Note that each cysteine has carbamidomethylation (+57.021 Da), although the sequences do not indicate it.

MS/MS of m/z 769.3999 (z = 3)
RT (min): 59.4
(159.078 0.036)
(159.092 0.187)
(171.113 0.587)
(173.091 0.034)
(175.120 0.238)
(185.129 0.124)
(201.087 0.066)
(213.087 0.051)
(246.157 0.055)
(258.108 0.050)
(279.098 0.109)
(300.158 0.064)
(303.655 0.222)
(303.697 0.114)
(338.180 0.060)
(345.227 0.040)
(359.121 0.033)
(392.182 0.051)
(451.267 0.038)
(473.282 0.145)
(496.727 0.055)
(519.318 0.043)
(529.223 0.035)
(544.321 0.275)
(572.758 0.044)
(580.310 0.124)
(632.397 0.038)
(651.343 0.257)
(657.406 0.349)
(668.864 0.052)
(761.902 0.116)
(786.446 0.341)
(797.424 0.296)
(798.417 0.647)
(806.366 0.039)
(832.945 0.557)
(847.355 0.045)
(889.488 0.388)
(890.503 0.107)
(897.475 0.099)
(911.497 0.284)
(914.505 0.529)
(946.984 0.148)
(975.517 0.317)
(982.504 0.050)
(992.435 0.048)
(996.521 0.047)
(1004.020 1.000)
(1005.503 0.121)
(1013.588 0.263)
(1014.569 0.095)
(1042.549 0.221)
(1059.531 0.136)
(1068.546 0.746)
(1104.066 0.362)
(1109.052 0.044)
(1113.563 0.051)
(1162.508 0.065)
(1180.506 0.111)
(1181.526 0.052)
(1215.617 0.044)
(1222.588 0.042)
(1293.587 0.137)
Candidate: unassigned
Observed mass: 2305.178 Da

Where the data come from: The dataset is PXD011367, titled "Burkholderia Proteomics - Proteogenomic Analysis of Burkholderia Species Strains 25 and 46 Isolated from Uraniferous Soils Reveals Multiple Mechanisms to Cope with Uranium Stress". Organism of origin: Burkholderia sp. H5.7(2011). Sample conditions: strain: SRS-46; genome: SAMN08567954; material: cells; treatment: untreated (no uranium); dose: 0 µM uranium; time: 1 day; medium: 4 M medium with 0.04% yeast extract. Enzymatic digestion was performed using trypsin. Acquisition was done on Q Exactive.